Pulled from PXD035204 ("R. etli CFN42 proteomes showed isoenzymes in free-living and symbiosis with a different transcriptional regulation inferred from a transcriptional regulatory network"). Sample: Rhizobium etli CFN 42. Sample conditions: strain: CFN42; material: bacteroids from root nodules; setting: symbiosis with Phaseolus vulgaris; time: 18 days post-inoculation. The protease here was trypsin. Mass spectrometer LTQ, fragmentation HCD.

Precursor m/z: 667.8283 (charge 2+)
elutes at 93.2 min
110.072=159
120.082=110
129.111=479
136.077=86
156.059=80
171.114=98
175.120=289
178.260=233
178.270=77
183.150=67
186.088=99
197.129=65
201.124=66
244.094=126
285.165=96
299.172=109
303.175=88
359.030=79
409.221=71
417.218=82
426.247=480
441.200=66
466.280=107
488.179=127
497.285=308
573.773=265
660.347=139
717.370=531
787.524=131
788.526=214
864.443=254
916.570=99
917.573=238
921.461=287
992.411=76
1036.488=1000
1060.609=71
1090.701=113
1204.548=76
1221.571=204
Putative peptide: IGQDGFGYAPGPR - very strong
PTMs: none; Monoisotopic mass: 1333.6415 Da; Error: +0.4 ppm; Share of listed intensity explained: 62%; Backbone bonds with an ion: 10 of 12; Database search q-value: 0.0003; Organism: Rhizobium etli; Observed mass: 1333.642 Da
Fragment assignments:
* 120.082 = immonium F
* 136.077 = immonium Y
* 171.114 = b2
* 175.120 = y1
* 186.088 = GQ internal
* 244.094 = QD internal
* 299.172 = b3
* 409.221 = y4-17
* 426.247 = y4
* 497.285 = y5
* 573.773 = y11-18(2+)
* 660.347 = y6
* 717.370 = y7
* 864.443 = y8
* 921.461 = y9
* 1036.488 = y10
* 1204.548 = y12-17
* 1221.571 = y12